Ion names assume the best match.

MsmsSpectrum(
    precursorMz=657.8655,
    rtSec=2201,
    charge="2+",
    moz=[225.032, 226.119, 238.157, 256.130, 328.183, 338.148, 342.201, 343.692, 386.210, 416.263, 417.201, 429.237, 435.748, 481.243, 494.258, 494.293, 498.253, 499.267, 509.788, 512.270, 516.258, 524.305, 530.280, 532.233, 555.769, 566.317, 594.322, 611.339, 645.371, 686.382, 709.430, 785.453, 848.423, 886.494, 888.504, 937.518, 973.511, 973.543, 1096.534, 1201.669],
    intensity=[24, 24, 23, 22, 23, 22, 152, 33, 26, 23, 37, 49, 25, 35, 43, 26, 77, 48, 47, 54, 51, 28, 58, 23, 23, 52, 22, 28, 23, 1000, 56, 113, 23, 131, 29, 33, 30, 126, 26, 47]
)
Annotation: {"y6": 686.382, "b3": 342.201, "y8": 886.494, "y9": 973.543, "y7": 785.453, "b5": 530.280, "b5-H2O": 512.270, "b4": 429.237, "y6²⁺": 343.692, "b6-H2O": 611.339}
Best candidate: IDLSTVPATELR [85%]; another sequence or form [15%]
Modified residues: none
Molecular formula: C57H99N15O20
Calculated mass: 1313.7191 Da
Precursor mass error: -2.0 ppm
Bond coverage: 4 of 11
Source protein: Ornithine carbamoyltransferase (argF, Q57F56)
Location: 11-22
Species: Brucella abortus
Observed mass: 1313.716 Da
Specificity: one end was not made by the enzyme
Stretches of unproven order: I1-L3, P7-R12

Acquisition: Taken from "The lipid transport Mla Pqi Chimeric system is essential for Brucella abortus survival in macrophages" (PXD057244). The biological source of the sample is Brucella abortus. Recorded for this sample: material: cell lysate; extract: Strep-tag affinity pull-down of MpcA (MagStrep XT beads). The protein sample was treated with trypsin for digestion. MS/MS acquired on timsTOF Pro.